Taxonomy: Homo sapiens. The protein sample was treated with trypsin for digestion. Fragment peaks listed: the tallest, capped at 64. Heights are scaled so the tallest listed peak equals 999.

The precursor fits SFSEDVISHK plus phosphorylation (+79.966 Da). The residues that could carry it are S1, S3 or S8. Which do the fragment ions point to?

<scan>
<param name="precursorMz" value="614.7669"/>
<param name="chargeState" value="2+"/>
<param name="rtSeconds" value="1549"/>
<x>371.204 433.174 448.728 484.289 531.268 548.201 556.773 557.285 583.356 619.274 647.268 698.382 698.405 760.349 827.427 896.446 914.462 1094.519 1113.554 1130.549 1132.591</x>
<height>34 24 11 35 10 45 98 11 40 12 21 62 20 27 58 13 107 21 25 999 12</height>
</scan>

What is seen for y9^2+ at 531.268 and y8 at 914.462 fits S1 and does not fit S3. Evidence: y6 at 698.382, y7 at 827.427 and y8 at 914.462. Fits S1. Does not fit S8. Site: S1. Peptide: S[+79.9663]FSEDVISHK.

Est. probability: 98%
Labelled peaks: 371.204 y3; 433.174 b4-H3PO4; 448.728 y8-H2O^2+; 484.289 y4; 531.268 y9^2+; 548.201 b5-H3PO4; 583.356 y5; 647.268 b6-H3PO4; 698.382 y6; 760.349 b7-H3PO4; 827.427 y7; 896.446 y8-H2O; 914.462 y8